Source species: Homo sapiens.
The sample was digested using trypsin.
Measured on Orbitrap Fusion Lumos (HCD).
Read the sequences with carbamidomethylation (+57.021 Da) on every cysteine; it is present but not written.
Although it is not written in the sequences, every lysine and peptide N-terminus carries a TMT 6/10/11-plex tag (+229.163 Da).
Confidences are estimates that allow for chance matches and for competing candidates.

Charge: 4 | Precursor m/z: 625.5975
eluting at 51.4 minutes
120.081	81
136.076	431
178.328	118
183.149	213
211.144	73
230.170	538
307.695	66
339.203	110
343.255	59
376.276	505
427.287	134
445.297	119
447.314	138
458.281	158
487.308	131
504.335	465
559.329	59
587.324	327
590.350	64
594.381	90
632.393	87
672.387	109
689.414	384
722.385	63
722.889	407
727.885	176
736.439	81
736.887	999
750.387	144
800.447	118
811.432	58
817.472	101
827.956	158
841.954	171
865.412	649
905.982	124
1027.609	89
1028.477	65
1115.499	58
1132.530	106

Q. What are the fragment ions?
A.
* 376.276 = y1 +K
* 504.335 = y2 +Q
* 632.393 = y3 +Q
* 689.414 = y4 +G
* 817.472 = y5 +Q
* 1027.609 = y7 +PI
* 343.255 = b1 +I
* 458.281 = b2 +D
* 587.324 = b3 +E
* 750.387 = b4 +Y
* 865.412 = b5 +D
* 1028.477 = b6 +Y
* 1115.499 = b7 +S
* 736.887 = b8++ +K
* 841.954 = b10++ +PI
* 905.982 = b11++ +Q
* 487.308 = y2-NH3
* 672.387 = y4-NH3
* 800.447 = y5-NH3
* 727.885 = b8-H2O++
* 559.329 = a3
* 183.149 = int PI-CO
* 211.144 = int PI
* 339.203 = int PIQ
* 427.287 = int SK-H2O
* 445.297 = int SK
* 136.076 = immonium Y
* 230.170 = intact tag

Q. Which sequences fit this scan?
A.
1. IDEYDYSKPIQGQQK | near certain, 99%

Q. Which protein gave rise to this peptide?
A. Succinate dehydrogenase [ubiquinone] flavoprotein subunit, mitochondrial (SDHA, P31040), residues 601 to 615.

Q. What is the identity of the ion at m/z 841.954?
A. m/z 841.954 is due to b10++, that is, the first 10 residues (IDEYDYSKPI), charge 2+.

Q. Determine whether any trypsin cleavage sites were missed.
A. It has none.

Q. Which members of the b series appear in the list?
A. b1, b2, b3, b4, b5, b6, b7, b8, b10 and b11.